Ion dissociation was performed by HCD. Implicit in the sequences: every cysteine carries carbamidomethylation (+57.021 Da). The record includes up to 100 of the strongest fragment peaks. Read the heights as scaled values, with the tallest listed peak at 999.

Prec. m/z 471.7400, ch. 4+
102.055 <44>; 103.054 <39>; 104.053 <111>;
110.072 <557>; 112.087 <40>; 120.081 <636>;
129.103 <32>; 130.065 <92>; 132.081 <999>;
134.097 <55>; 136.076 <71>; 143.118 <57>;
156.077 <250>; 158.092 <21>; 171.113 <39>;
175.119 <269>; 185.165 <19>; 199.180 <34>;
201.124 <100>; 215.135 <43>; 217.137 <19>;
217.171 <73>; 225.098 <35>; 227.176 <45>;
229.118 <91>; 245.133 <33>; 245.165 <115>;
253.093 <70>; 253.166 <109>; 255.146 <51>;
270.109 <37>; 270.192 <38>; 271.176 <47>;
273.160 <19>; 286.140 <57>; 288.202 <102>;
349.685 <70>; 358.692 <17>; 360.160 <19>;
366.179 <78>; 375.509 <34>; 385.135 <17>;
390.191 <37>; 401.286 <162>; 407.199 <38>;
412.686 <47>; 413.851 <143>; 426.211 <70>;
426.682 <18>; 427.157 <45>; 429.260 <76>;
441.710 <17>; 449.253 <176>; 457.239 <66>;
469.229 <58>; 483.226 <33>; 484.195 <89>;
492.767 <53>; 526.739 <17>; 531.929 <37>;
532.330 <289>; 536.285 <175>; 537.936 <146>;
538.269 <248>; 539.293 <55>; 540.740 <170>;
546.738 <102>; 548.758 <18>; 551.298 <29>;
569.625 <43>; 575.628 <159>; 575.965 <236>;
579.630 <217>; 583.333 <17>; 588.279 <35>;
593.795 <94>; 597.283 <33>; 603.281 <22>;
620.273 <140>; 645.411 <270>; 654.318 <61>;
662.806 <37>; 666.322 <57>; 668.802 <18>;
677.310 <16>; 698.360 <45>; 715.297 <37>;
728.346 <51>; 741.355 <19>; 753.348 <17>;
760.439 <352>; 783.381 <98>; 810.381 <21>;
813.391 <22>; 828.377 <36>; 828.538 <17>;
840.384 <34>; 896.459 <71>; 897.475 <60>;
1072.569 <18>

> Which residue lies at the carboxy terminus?
Arginine (R).

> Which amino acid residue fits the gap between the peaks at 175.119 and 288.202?
The difference is 113.083, which corresponds to leucine or isoleucine (L/I), residue mass 113.084.

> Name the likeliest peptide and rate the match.
SLRPDEDSSHDLMLLR (99%)

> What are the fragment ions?
175.119: y1
288.202: y2
401.286: y3
532.330: y4
645.411: y5
760.439: y6
449.253: y7^2
492.767: y8^2
536.285: y9^2
593.795: y10^2
201.124: b2
698.360: b6
375.509: b10^3
620.273: b11^2
413.851: b11^3
158.092: y1-17
270.192: y2-18
271.176: y2-17
551.298: b5-18
360.160: int. DLM
366.179: int. HDL
427.157: int. DSSH
102.055: imm E
104.053: imm M
110.072: imm H
112.087: imm R-17

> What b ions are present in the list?
b2, b6, b10 and b11.

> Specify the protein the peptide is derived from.
Kallikrein-2 (KLK2, P20151), residues 110 to 125.